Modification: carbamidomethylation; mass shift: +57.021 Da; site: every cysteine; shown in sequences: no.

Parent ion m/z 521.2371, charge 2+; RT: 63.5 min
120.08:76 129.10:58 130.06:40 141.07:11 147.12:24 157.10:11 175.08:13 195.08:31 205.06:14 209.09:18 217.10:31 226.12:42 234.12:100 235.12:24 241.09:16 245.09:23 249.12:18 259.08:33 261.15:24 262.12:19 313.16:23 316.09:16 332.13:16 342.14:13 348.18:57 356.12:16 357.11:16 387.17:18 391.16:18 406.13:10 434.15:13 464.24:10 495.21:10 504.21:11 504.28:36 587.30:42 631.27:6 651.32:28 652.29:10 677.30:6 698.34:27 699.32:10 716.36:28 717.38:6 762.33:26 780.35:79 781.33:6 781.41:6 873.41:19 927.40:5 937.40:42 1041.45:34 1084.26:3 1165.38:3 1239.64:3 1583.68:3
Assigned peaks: 147.12 (y1) | 261.15 (y2) | 348.18 (y3) | 504.28 (y5) | 651.32 (y6) | 780.35 (y7) | 262.12 (b2) | 391.16 (b3) | 781.33 (b7) | 129.10 (y1-H2O) | 716.36 (y7-CH4SO) | 762.33 (y7-H2O) | 234.12 (a2) | 120.08 (Imm-F)
Call: NFEM[+15.9949]GVSNK - 0.99
Modifications: oxidation on M4; Error: -0.0 ppm; Share of listed intensity explained: 44%; Backbone bonds with an ion: 6 of 8; Observed mass: 1040.460 Da

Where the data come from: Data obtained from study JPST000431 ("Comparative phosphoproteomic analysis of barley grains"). Experimental condition: organism: Hordeum vulgare; material: seed embryo; extract: phosphopeptide enrichment (HAMMOC). The peptides come from proteins digested with trypsin. Spectra were acquired on TripleTOF 5600.